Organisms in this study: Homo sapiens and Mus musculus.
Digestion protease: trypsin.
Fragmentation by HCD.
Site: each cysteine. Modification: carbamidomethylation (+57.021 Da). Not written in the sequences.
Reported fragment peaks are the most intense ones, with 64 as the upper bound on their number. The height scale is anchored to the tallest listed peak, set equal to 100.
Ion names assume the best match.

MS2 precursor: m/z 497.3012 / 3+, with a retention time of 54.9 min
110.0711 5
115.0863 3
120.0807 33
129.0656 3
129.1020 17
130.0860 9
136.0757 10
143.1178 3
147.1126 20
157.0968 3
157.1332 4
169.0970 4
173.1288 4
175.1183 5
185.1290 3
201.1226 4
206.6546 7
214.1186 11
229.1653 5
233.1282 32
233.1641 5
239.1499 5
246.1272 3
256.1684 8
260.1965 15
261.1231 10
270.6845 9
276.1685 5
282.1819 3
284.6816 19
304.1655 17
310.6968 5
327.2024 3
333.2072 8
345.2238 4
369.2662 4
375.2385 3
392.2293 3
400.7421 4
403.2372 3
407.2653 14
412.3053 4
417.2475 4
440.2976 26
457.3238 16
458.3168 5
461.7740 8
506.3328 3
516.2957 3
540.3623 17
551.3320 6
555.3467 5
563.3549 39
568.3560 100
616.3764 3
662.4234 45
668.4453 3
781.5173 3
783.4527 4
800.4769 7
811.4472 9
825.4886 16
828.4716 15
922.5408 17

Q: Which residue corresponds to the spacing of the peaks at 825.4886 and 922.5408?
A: Measured gap 97.0522 versus residue mass 97.0528: a match to proline (P).

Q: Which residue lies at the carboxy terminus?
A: Lysine, K.

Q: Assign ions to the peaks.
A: [(120.08, "b2-NH3++"), (129.10, "y1-H2O"), (130.09, "y1-NH3"), (136.08, "Imm-Y"), (147.11, "y1"), (157.10, "internal-VG"), (157.13, "internal-LA-CO"), (185.13, "internal-LA"), (233.13, "internal-PY-CO"), (239.15, "b2-NH3"), (260.20, "y2"), (261.12, "internal-PY"), (276.17, "b5-NH3++"), (282.18, "y5++"), (284.68, "b5++"), (304.17, "internal-GVF"), (333.21, "b6++"), (407.27, "y3"), (412.31, "a4"), (417.25, "internal-GVFL"), (440.30, "b4"), (461.77, "y8++"), (506.33, "y4"), (540.36, "a5"), (551.33, "b5-NH3"), (563.35, "y5"), (568.36, "b5"), (662.42, "y6"), (800.48, "a7"), (811.45, "b7-NH3"), (825.49, "y7"), (828.47, "b7"), (922.54, "y8")]

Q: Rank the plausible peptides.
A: VRLAQPYVGVFLK
P(correct): 99%

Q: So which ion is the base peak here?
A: The peak at m/z 568.3560 is assigned to b5, which represents the first 5 residues (VRLAQ), charge 1+.

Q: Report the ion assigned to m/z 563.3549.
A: The peak at m/z 563.3549 is assigned to y5, which represents the last 5 residues (GVFLK), charge 1+.

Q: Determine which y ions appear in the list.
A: y1, y2, y3, y4, y5, y6, y7 and y8.

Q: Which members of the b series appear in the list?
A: b4, b5, b6 and b7.